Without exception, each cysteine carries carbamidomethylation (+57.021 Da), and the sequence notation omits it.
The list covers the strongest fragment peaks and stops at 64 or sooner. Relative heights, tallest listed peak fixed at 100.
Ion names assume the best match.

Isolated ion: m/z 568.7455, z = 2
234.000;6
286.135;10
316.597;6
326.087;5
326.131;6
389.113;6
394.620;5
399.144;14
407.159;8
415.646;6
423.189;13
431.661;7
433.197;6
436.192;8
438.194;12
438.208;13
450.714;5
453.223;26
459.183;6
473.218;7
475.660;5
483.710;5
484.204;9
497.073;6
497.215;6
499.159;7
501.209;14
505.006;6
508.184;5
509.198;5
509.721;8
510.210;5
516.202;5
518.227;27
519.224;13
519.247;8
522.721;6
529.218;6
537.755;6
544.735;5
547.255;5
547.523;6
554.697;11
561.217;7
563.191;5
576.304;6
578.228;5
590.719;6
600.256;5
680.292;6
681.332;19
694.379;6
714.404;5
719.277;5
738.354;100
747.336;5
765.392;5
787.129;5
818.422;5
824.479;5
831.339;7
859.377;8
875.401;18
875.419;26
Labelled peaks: 453.22 -> y3+ +FMR | 681.33 -> y5+ +ID | 738.35 -> y6+ +G | 875.42 -> y7+ +H | 438.21 -> y7++ | 518.23 -> y8++ +C | 399.14 -> b3+ +TCH | 831.34 -> b7+ | 436.19 -> y3-NH3+ | 509.72 -> y8-NH3++
What it could be:
1. TCHGIDFMR (0.99)
PTMs: only the fixed ones
Monoisotopic mass: 1135.4903 Da
Error: -12.2 ppm
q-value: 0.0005
Peptide ends: one end was not made by the enzyme
Order not shown by the fragments: I5-D6, M8-R9

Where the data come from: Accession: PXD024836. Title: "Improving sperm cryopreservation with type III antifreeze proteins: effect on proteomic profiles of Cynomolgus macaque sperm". The sample: organism: Macaca fascicularis; material: sperm. Digestion of the proteins employed trypsin. Data were collected on timsTOF Pro.